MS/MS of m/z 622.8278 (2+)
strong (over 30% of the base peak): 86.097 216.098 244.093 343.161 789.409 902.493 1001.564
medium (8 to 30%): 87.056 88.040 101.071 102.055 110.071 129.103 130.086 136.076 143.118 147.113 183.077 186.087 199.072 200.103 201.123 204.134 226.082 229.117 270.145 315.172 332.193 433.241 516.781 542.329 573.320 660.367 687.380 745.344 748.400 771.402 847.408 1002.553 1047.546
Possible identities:
- NEVLENLTQGK | very high
Calculated monoisotopic mass: 1243.6408 Da | Mass error: +0.2 ppm | Cleavages seen: 8 of 10 | Protein: Trafficking protein particle complex subunit 11 (TRAPPC11, Q7Z392) | Neutral mass: 1243.641 Da | Stretches of unproven order: N1-E2, N6-L7
Fragment assignments:
- y1, 147.11
- y2, 204.13
- y3, 332.19
- y4, 433.24
- y6, 660.37
- y7, 789.41
- y8, 902.49
- y9, 1001.56
- b2, 244.09
- b3, 343.16
- y1-H2O, 129.10
- y1-NH3, 130.09
- y7-H2O, 771.40
- b2-H2O, 226.08
- a1, 87.06
- a2, 216.10
- int QG, 186.09
- int EV-CO, 201.12
- int EV, 229.12
- L/I immonium, 86.10
- Q immonium, 101.07
- E immonium, 102.06

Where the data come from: Sample source (organism): Homo sapiens. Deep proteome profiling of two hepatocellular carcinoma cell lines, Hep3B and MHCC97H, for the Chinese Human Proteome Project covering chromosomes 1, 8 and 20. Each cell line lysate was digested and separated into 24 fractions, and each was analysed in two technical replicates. The sample: run type: fraction series; strain: Hep3B; material: cells; health: hepatocellular carcinoma; method: Q Exactive, data-dependent LC-MS/MS; fraction: fraction 2. Fragment ions were generated by HCD.